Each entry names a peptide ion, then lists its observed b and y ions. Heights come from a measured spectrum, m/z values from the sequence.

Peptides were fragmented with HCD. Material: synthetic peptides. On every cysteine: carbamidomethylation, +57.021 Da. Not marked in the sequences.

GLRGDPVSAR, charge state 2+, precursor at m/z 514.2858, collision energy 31
(171.113,228) [b2]
(175.119,1515) [y1]
(246.156,471) [y2]
(327.214,255) [b3]
(499.262,8931) [b5]
(529.309,10000) [y5]
(695.383,735) [b7]
(701.358,1116) [y7]
(782.416,488) [b8]
(853.453,611) [b9]

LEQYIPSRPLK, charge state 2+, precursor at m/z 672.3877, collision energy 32
(147.113,214) [y1]
(243.134,1257) [b2]
(260.197,31) [y2]
(349.221,434) [y6++]
(357.250,247) [y3]
(371.193,2842) [b3]
(405.763,42) [y7++]
(513.351,105) [y4]
(534.256,1376) [b4]
(551.324,485) [y9++]
(600.383,243) [y5]
(615.846,170) [y10++]
(647.340,160) [b5]
(697.436,10000) [y6]
(810.520,2025) [y7]
(973.583,1993) [y8]
(987.526,81) [b8]
(1101.641,815) [y9]
(1197.663,63) [b10]
(1230.684,76) [y10]

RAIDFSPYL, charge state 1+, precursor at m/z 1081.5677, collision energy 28
(341.230,510) [b3]
(392.218,444) [y3]
(456.257,10000) [b4]
(690.357,1262) [b6]
(950.473,862) [b8]

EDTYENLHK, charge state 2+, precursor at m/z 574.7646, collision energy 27
(147.113,3589) [y1]
(245.077,4602) [b2]
(284.172,4780) [y2]
(346.124,2112) [b3]
(397.256,1520) [y3]
(402.206,2646) [y6++]
(452.730,8135) [y7++]
(509.188,376) [b4]
(510.243,3008) [y8++]
(511.299,5493) [y4]
(638.230,326) [b5]
(640.341,10000) [y5]
(752.273,236) [b6]
(803.405,7559) [y6]
(865.357,549) [b7]
(904.452,6729) [y7]
(1002.416,1641) [b8]
(1019.479,1008) [y8]

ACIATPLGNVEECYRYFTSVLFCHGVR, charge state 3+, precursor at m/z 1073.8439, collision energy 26
(175.119,556) [y1]
(232.075,10000) [b2]
(331.209,258) [y3]
(345.159,6704) [b3]
(416.196,3738) [b4]
(468.268,174) [y4]
(517.244,2979) [b5]
(628.298,364) [y5]
(727.381,182) [b7]
(775.367,393) [y6]
(821.420,158) [y13++]
(888.451,521) [y7]
(982.967,285) [y15++]
(987.519,255) [y8]
(1047.488,350) [y16++]
(1112.009,402) [y17++]
(1161.543,309) [y18++]
(1175.599,403) [y10]
(1218.565,233) [y19++]
(1247.076,767) [y20++]
(1352.144,5312) [y22++]
(1402.668,1194) [y23++]
(1438.186,726) [y24++]
(1494.728,346) [y25++]

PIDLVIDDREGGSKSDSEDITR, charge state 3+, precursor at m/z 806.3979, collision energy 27
(175.119,867) [y1]
(211.144,2040) [b2]
(326.171,4346) [b3]
(389.251,1068) [y3]
(439.255,2944) [b4]
(525.757,410) [y9++]
(538.324,1809) [b5]
(626.294,538) [y12++]
(720.352,1644) [y6]
(748.391,688) [b14++]
(768.866,1915) [y14++]
(791.907,372) [b15++]
(826.380,3469) [y15++]
(835.379,426) [y7]
(849.421,806) [b16++]
(883.893,2467) [y16++]
(922.411,1125) [y8]
(940.435,8506) [y17++]
(989.969,5454) [y18++]
(1014.971,521) [b19++]
(1046.511,2795) [y19++]
(1104.025,10000) [y20++]
(1160.567,2035) [y21++]
(1166.605,440) [b10]

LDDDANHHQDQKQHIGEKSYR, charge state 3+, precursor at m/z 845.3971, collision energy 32
(175.119,2405) [y1]
(495.262,3179) [y8++]
(553.309,2186) [y4]
(687.368,2374) [y11++]
(739.373,10000) [y6]
(744.881,2045) [y12++]
(773.337,2764) [b13++]
(781.311,2271) [b7]
(841.867,3230) [b14++]
(852.457,5967) [y7]
(877.440,6665) [y14++]
(898.409,3330) [b15++]
(945.970,2715) [y15++]
(989.516,8027) [y8]
(1117.575,2947) [y9]
(1161.456,1996) [b10]

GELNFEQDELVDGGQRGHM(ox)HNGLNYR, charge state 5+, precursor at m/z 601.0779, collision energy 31
(175.119,769) [y1]
(187.071,3994) [b2]
(300.155,1504) [b3]
(338.182,217) [y2]
(414.198,1136) [b4]
(437.220,1334) [y7++]
(452.225,306) [y3]
(500.241,229) [y12+++]
(510.738,806) [y8++]
(538.255,5239) [y14+++]
(561.267,1429) [b5]
(565.309,172) [y4]
(576.597,9395) [y15+++]
(607.778,137) [y10++]
(609.620,10000) [y16+++]
(622.331,1210) [y5]
(647.315,4905) [y17+++]
(685.828,185) [y11++]
(690.329,1665) [y18+++]
(728.672,2312) [y19+++]
(736.374,1490) [y6]
(771.358,851) [y20+++]
(778.368,314) [y13++]
(806.879,2036) [y14++]
(814.372,533) [y21+++]
(818.368,204) [b7]
(863.395,210) [y22+++]
(864.393,3750) [y15++]
(873.433,925) [y7]
(913.927,1526) [y16++]
(933.395,297) [b8]
(970.469,365) [y17++]
(1034.990,189) [y18++]
(1062.438,468) [b9]
(1092.504,315) [y19++]
(1156.533,133) [y20++]
(1157.527,151) [y9]

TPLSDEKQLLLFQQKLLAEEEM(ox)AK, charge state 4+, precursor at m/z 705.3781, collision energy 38
(147.113,4077) [y1]
(199.108,10000) [b2]
(218.150,4602) [y2]
(312.192,4883) [b3]
(365.185,4766) [y3]
(386.198,1348) [b7++]
(399.224,1997) [b4]
(450.227,923) [b8++]
(494.228,3318) [y4]
(506.769,2479) [b9++]
(514.251,3833) [b5]
(563.311,1192) [b10++]
(589.310,853) [y10++]
(619.853,346) [b11++]
(623.271,3850) [y5]
(628.359,1260) [b16+++]
(643.293,2874) [b6]
(653.340,638) [y11++]
(717.369,341) [y12++]
(752.313,4414) [y6]
(771.388,3843) [b7]
(790.903,2507) [y13++]
(823.350,9429) [y7]
(836.440,460) [y21+++]
(847.445,2460) [y14++]
(885.493,337) [b15++]
(899.447,2115) [b8]
(903.987,1549) [y15++]
(936.434,7593) [y8]
(960.529,924) [y16++]
(1012.531,1727) [b9]
(1024.558,1405) [y17++]
(1049.518,4858) [y9]
(1125.615,1044) [b10]
(1177.613,2233) [y10]
(1238.699,526) [b11]
(1305.672,983) [y11]
(1385.767,353) [b12]
(1580.799,419) [y13]

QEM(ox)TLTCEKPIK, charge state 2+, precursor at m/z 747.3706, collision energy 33
(147.113,4180) [y1]
(258.108,2343) [b2]
(260.197,1006) [y2]
(357.250,8936) [y3]
(405.144,668) [b3]
(485.345,3557) [y4]
(618.820,2666) [y10++]
(683.341,1180) [y11++]
(774.418,3035) [y6]
(875.466,10000) [y7]
(988.550,3469) [y8]
(1089.597,3381) [y9]

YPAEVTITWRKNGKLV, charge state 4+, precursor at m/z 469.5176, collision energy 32
(118.086,2822) [y1]
(231.170,1392) [y2]
(261.123,820) [b2]
(332.160,673) [b3]
(367.889,789) [y9+++]
(461.203,1901) [b4]
(500.806,1962) [y8++]
(551.330,10000) [y9++]
(560.271,1603) [b5]
(571.333,1012) [y15+++]
(607.872,2664) [y10++]
(658.396,1531) [y11++]
(661.319,1044) [b6]
(707.930,1165) [y12++]
(772.451,1035) [y13++]
(774.403,538) [b7]
(807.970,935) [y14++]

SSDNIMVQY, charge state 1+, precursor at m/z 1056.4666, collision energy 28
(175.071,392) [b2]
(182.081,65) [y1]
(290.098,401) [b3]
(310.140,2639) [y2]
(404.141,4834) [b4]
(409.208,794) [y3]
(517.225,10000) [b5]
(540.249,970) [y4]
(648.266,6055) [b6]
(653.333,193) [y5]
(747.334,4363) [b7]
(875.393,919) [b8]

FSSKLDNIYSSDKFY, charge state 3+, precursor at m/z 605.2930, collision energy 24
(182.081,1790) [y1]
(235.108,953) [b2]
(329.150,612) [y2]
(330.155,174) [y5++]
(339.676,61) [b6++]
(373.671,899) [y6++]
(396.698,1577) [b7++]
(450.235,214) [b4]
(453.240,2114) [b8++]
(455.203,3196) [y7++]
(457.245,622) [y3]
(511.745,166) [y8++]
(534.772,706) [b9++]
(563.319,186) [b5]
(572.271,964) [y4]
(578.288,560) [b10++]
(659.304,2935) [y5]
(678.346,464) [b6]
(743.365,388) [b13++]
(746.336,10000) [y6]
(790.386,1328) [y13++]
(792.389,7573) [b7]
(816.899,1517) [b14++]
(833.902,1138) [y14++]
(905.473,7510) [b8]
(909.399,6279) [y7]
(1022.483,91) [y8]
(1068.536,394) [b9]
(1357.627,74) [b12]

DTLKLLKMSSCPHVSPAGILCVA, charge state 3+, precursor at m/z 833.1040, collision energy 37
(189.123,3433) [y2]
(217.082,2996) [b2]
(330.166,1009) [b3]
(349.154,2167) [y3]
(458.261,2114) [b4]
(571.345,7402) [b5]
(684.429,3760) [b6]
(756.389,4705) [b13++]
(805.923,4788) [b14++]
(849.439,7280) [b15++]
(933.484,1188) [b17++]
(961.995,10000) [b18++]
(1018.537,3562) [b19++]
(1030.597,656) [b9]
(1075.079,1567) [b20++]
(1277.659,754) [b11]